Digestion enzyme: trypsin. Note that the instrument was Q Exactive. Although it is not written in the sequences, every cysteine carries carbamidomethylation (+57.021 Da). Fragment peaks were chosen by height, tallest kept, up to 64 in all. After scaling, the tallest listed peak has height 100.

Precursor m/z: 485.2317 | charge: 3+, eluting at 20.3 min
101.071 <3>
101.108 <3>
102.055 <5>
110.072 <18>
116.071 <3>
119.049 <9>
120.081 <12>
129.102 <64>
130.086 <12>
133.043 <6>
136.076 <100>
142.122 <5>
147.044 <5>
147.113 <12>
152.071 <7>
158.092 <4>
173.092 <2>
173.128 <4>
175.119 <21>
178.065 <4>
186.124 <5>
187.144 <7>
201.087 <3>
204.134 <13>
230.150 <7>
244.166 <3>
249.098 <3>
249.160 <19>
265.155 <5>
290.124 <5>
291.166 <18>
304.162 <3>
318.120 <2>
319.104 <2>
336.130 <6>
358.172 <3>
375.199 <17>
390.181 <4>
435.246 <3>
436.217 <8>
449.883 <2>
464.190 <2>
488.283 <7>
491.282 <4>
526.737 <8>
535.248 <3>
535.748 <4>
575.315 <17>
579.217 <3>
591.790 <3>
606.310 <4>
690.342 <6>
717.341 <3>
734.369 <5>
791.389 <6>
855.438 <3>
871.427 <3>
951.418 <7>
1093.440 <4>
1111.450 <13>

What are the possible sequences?
ITKCCTDSLAER
Assignment confidence: 99%
Competing matches: none

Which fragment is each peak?
- y1+, 175.119
- y2+, 304.162
- y3+, 375.199
- y4+, 488.283
- y5+, 575.315
- y6+, 690.342
- y7+, 791.389
- y8+, 951.418
- y9+, 1111.450
- y1-NH3+, 158.092
- y3-NH3+, 358.172
- y9-H2O+, 1093.440
- a2+, 187.144
- int TKC, 390.181
- imm K, 101.108
- imm E, 102.055
- imm C(cam), 133.043

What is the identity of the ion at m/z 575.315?
The signal at m/z 575.315 corresponds to y5+, namely the last 5 residues (SLAER), charge 1+.